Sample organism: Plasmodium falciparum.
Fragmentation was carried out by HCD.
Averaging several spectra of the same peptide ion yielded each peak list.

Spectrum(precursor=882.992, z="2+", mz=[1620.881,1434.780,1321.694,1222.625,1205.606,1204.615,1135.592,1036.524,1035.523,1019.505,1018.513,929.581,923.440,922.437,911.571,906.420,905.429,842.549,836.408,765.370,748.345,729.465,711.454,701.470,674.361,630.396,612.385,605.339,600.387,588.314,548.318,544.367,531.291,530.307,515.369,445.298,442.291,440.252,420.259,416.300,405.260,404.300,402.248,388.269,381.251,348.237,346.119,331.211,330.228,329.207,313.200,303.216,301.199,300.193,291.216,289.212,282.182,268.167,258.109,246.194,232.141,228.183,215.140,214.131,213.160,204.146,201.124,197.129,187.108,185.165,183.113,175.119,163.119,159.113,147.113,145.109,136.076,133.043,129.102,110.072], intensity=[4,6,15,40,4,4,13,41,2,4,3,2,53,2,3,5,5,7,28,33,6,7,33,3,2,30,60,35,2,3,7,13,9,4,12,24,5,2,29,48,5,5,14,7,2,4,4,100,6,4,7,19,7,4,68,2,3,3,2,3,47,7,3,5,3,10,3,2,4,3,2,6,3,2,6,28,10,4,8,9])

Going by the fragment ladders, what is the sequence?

The neutral mass calculated from the precursor m/z 882.992 and charge 2+ is 1763.969 Da.

Starting from water plus a proton (19.018), the y series reads from the C-terminus:
y1 291.216: +272.198 = K(+144.10)
y2 420.259: +129.043 = E
y3 548.318: +128.059 = Q
y4 605.339: +57.021 = G
y ion 765.370: +160.031 = a gap that fits C + G (order open)
y ion 836.408: +71.038 = A
y ion 923.440: +87.032 = S
y ion 1036.524: +113.084 = L/I
y ion 1135.592: +99.068 = V
y ion 1222.625: +87.033 = S
y ion 1321.694: +99.069 = V
y ion 1434.780: +113.086 = L/I
From the final y ion to the whole peptide (MH+): 330.20 = a gap that fits W, or S + V, after taking off the terminal +144.10 (order open)

The b series goes from the N-terminus, and its starting value is a proton (1.007):
b1 232.141: +231.134 = S with the terminal +144.10
b2 331.211: +99.070 = V
b ion 630.396: +299.185 = a gap of unknown composition
b ion 729.465: +99.069 = V
b ion 842.549: +113.084 = L/I
b ion 929.581: +87.032 = S

Putting the steps together: [iTRAQ4plex]-SVLVSVLSA(160.031 Da)GQEK[iTRAQ4plex]. This is not a full sequence. Any L could be I.

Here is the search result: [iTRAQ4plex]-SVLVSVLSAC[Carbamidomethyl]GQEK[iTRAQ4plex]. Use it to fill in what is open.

C[Carbamidomethyl] accounts for the 160.031 gap (calc. 160.031).
The whole peptide comes to 1763.970 Da, against 1763.969 measured.

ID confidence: 0.99
Fragment annotation: {"imm C(cam)": 133.04, "cleaved tag": 145.11, "VS-CO internal": 159.11, "LS-H2O internal": 183.11, "VL-CO internal": 185.17, "VS internal": 187.11, "LS internal": 201.12, "a1+": 204.15, "VL internal": 213.16, "b1+": 232.14, "QE internal": 258.11, "LVS-H2O internal": 282.18, "y1+": 291.22, "LVS internal": 300.19, "a2+": 303.22, "b2-H2O+": 313.20, "b2+": 331.21, "C[Carbamidomethyl]GQ internal": 346.12, "y2-H2O+": 402.25, "a3+": 416.30, "y2+": 420.26, "y3-H2O+": 530.31, "y3-NH3+": 531.29, "y3+": 548.32, "y4-NH3+": 588.31, "y4+": 605.34, "b5-H2O+": 612.39, "b5+": 630.40, "a6+": 701.47, "b6-H2O+": 711.45, "b6+": 729.47, "y5-NH3+": 748.35, "y5+": 765.37, "y6+": 836.41, "b7+": 842.55, "y7-H2O+": 905.43, "y7-NH3+": 906.42, "b8-H2O+": 911.57, "y7+": 923.44, "b8+": 929.58, "y8-H2O+": 1018.51, "y8-NH3+": 1019.51, "y8+": 1036.52, "y9+": 1135.59, "y10-H2O+": 1204.62, "y10-NH3+": 1205.61, "y10+": 1222.63, "y11+": 1321.69, "y12+": 1434.78}